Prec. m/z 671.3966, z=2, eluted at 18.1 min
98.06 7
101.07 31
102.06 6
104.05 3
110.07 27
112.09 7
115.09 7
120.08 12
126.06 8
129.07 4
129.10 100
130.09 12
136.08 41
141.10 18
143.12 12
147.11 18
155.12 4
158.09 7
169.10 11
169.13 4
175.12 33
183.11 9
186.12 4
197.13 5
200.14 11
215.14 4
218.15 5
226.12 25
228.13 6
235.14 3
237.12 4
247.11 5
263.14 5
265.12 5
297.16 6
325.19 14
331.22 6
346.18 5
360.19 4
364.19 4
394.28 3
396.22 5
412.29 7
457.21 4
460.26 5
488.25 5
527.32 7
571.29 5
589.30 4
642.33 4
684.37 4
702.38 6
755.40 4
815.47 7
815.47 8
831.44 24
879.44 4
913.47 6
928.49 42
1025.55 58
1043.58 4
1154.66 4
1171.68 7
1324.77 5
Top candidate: GIKLDIIEERR 99%
Modifications: none
Calculated monoisotopic mass: 1340.7776 Da
Error: +0.8 ppm
Share of listed intensity explained: 18%
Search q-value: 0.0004
Protein's organism: Plasmodium falciparum
Neutral mass: 1340.779 Da
Interpreted peaks:
102.06	imm E
112.09	imm R-17
143.12	a(2)
158.09	y(1)-17
175.12	y(1)
331.22	y(2)
394.28	b(4)-18
412.29	b(4)
460.26	y(3)
527.32	b(5)
589.30	y(4)
702.38	y(5)
815.47	y(6)
913.47	y(7)-17
1043.58	y(8)
1154.66	y(9)-17
1171.68	y(9)

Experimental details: Species sampled: Plasmodium falciparum 3D7. The study asks whether Plasmodium falciparum has a Mediator complex. It identifies interaction partners of the conserved Mediator subunit PfMed31 by co-immunoprecipitation of HA-tagged PfMed31 from parasites, followed by mass spectrometry. Only one pull-down run is deposited. Co-immunoprecipitation of HA-tagged PfMed31 from P. falciparum 3D7 parasites; bound proteins analysed by LC-MS/MS on a Q Exactive. Sample conditions: strain: 3D7; genotype: PfMed31 HA-tagged; treatment: bait: PfMed31-HA. The digestion used trypsin. Instrument | Q Exactive.